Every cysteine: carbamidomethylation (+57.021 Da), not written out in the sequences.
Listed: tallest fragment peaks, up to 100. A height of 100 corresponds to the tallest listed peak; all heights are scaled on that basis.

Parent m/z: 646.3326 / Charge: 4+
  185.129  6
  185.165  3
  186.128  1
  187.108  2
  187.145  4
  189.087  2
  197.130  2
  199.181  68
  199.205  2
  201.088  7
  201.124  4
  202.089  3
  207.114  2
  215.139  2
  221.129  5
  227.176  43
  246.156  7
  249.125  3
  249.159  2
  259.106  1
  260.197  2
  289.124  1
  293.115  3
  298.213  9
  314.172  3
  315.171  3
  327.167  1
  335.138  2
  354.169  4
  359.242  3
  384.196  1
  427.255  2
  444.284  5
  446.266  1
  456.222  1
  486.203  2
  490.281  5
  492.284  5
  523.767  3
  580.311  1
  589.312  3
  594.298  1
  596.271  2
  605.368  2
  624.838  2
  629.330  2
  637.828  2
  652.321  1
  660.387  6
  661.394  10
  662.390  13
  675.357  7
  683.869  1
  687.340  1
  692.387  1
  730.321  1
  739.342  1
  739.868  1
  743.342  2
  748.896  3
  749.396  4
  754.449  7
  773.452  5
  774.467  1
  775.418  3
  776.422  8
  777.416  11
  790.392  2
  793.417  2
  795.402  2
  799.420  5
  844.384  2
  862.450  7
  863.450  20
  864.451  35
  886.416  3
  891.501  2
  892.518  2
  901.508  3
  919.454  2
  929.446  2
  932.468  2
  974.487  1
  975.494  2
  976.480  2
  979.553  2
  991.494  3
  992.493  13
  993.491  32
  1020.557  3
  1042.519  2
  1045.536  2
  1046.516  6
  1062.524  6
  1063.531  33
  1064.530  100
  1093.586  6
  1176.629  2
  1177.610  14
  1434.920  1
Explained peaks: 259.106 b3, 260.197 y2, 427.255 y4-NH3, 444.284 y4, 580.311 b6-NH3, 624.838 y11++, 675.357 y12++, 748.896 y13++, 749.396 y13++ 13C, 754.449 y7, 799.420 y14++, 886.416 b8, 993.491 y17++, 1020.557 y9
Call: GNSIKPECVTFTEVEHPNVPSLK - 90%
Mods: only the fixed ones
Elemental formula: C113H180N30O37S
Mass error: +6.4 ppm
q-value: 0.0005
Likely also present: ILAESDGIMIAR [z=2] - 227.176 b2, 246.156 y2, 298.213 b3, 359.242 y3, 490.281 y4, 660.387 y6, 775.418 y7, 862.450 y8, 991.494 y9

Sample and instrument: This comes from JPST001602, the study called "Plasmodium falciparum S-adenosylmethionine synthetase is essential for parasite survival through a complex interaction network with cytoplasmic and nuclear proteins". Experimental condition: organism: Plasmodium falciparum; strain: NF54; extract: streptavidin pull-down of biotinylated proteins; method: nanoLC-MS/MS Orbitrap Exploris 480 DDA positive mode. For digestion, trypsin was used. The method of fragmentation was HCD.